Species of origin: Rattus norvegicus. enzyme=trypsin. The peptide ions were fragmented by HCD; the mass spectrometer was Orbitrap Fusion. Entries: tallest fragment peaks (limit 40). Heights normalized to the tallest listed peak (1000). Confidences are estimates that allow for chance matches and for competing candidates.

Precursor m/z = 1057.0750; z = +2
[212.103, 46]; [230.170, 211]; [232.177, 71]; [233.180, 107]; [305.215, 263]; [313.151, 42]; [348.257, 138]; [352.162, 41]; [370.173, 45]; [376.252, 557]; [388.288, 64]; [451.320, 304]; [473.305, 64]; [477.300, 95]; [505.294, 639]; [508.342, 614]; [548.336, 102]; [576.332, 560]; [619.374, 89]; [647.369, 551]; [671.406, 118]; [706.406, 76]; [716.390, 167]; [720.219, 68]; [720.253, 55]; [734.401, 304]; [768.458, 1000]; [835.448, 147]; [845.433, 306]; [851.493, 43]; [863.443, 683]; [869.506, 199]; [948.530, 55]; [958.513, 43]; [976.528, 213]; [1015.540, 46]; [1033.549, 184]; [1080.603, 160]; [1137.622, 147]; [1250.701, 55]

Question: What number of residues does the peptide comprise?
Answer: Its length is 15 residues.

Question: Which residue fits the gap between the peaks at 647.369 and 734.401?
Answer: The spacing comes out at 87.032. That corresponds to serine (S), residue mass 87.032.

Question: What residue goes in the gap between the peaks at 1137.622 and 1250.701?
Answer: They sit 113.079 apart, and that matches leucine or isoleucine (L/I) (residue mass 113.084).

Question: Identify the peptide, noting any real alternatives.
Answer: [TMTpro]-AEAASELGPNTPYGK[TMTpro]
Confidence in the match: 0.99

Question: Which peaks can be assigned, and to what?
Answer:
* 212.103 = int(PN)
* 305.215 = tag ion
* 313.151 = int(PNT)
* 348.257 = a1
* 370.173 = int(GPNT)
* 376.252 = b1
* 451.320 = y1
* 477.300 = a2
* 505.294 = b2
* 508.342 = y2
* 548.336 = a3
* 576.332 = b3
* 619.374 = a4
* 647.369 = b4
* 671.406 = y3
* 706.406 = a5
* 716.390 = b5-H2O
* 734.401 = b5
* 768.458 = y4
* 835.448 = a6
* 845.433 = b6-H2O
* 851.493 = y5-H2O
* 863.443 = b6
* 869.506 = y5
* 948.530 = a7
* 958.513 = b7-H2O
* 976.528 = b7
* 1015.540 = b8-H2O
* 1033.549 = b8
* 1080.603 = y7
* 1137.622 = y8
* 1250.701 = y9

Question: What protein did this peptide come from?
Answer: Endophilin-B2 (Sh3glb2, Q5PPJ9), residues 99 to 113.

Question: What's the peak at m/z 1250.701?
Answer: The signal at m/z 1250.701 corresponds to y9, namely the last 9 residues (LGPNTPYGK), charge 1+.

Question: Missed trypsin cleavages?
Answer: Missed sites: 0.